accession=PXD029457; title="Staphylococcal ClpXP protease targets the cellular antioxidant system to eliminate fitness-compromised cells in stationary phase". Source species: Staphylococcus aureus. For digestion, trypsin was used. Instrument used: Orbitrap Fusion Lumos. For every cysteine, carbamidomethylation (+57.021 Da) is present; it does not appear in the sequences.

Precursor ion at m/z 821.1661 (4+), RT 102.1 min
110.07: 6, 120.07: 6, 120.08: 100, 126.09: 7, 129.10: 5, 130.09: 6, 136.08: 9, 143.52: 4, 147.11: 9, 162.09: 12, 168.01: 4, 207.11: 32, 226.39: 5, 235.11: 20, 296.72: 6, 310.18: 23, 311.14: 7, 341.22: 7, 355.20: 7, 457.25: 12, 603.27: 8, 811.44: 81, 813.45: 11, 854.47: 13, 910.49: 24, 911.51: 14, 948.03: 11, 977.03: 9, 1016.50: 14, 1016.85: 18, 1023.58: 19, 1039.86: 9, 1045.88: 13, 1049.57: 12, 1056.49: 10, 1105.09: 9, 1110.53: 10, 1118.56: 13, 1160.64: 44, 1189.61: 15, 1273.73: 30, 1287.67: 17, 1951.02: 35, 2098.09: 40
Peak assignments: 147.11: y1 +K, 310.18: y2 +Y, 457.25: y3 +F, 811.44: y7, 910.49: y8 +V, 1023.58: y9 +L, 1160.64: y10 +H, 1273.73: y11 +L, 854.47: y14^2 +TYK(ac), 1951.02: y17 +GGE, 2098.09: y18 +F, 1049.57: y18^2, 1016.50: y28^3, 235.11: b2 +FS, 1056.49: b11, 129.10: y1-H2O, 130.09: y1-NH3, 1105.09: y19-NH3^2, 207.11: a2, 311.14: internal-FY, 355.20: internal-PSGI, 110.07: immonium H, 120.08: immonium F, 126.09: immonium K(ac)-NH3, 136.08: immonium Y
Suggested sequence: FSGGNNAGHTIQFGGETYK(ac)LHLVPSGIFYK
Confidence: 0.40
Neutral mass: 3280.635 Da